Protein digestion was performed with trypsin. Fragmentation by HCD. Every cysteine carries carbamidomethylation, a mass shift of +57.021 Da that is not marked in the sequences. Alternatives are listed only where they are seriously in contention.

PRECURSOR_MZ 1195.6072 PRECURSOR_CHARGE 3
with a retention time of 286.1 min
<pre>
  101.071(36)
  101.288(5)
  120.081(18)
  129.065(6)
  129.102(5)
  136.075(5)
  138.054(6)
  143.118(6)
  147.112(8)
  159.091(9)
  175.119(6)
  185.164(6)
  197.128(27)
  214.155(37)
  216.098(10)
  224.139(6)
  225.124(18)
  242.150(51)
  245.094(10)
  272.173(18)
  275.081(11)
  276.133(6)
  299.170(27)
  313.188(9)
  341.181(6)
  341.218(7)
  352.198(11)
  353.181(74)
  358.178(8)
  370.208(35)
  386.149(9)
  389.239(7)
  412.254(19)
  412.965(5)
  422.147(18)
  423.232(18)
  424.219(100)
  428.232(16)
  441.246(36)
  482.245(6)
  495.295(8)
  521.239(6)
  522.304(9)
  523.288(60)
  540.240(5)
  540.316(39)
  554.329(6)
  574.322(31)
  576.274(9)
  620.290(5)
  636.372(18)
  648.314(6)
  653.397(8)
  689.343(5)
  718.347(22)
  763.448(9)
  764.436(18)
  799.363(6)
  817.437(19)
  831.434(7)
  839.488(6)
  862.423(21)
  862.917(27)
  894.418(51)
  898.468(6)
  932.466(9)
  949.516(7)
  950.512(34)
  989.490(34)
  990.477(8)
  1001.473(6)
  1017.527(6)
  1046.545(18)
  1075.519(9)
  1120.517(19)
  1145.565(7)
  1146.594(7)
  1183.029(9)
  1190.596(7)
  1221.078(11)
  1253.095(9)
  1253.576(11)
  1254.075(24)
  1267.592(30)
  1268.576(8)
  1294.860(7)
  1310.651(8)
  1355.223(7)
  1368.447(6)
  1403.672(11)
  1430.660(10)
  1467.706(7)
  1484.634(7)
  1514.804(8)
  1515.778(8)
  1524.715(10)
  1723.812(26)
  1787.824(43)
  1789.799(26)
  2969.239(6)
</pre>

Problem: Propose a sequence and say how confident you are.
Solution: QLQAVLQWIAASQFNVPM(ox)LYFMGDKDGQLEK (confidence 99%)

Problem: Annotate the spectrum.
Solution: 424.219: b4-NH3; 353.181: b3-NH3; 523.288: b5-NH3; 894.418: y15 2+; 242.150: b2; 1787.824: y15; 540.316: b5; 214.155: a2; 441.246: b4; 101.071: a1; 370.208: b3; 989.490: y9; 950.512: b8-NH3; 574.322: y5; 1267.592: y11; 197.128: internal VP; 299.170: internal QAV; 862.423: y15-CH4SO 2+; 817.437: y7; 1120.517: y10; 412.254: internal LQAV; 764.436: b7-NH3; 225.124: b2-NH3; 636.372: b6-NH3; 423.232: b4-H2O; 120.081: imm(F); 428.232: internal LQW; 352.198: b3-H2O; 245.094: internal PM(ox); 216.098: internal SQ; 1430.660: y12; 522.304: b5-H2O; 1253.095: y22 2+; 763.448: b7-H2O; 159.091: imm(W); 313.188: internal LQA; 932.466: y8; 147.112: y1; 653.397: b6; 358.178: internal PM(ox)L; 389.239: y3; 949.516: b8-H2O; 341.218: internal VLQ; 276.133: internal QF; 521.239: internal PM(ox)LY; 224.139: b2-H2O; 129.102: y1-H2O; 136.075: imm(Y); 689.343: y6

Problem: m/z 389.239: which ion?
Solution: m/z 389.239 is labelled y3, which refers to the last 3 residues (LEK), charge 1+.

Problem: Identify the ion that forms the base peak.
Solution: Assignment for m/z 424.219: b4-NH3, i.e. the first 4 residues (QLQA), charge 1+ after loss of ammonia.

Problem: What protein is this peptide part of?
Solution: A-kinase anchor protein 4 (AKAP4, Q5JQC9), residues 773 to 803.

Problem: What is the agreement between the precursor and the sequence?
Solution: Taking 1195.6021 as the calculated m/z, the error equals +4.3 ppm.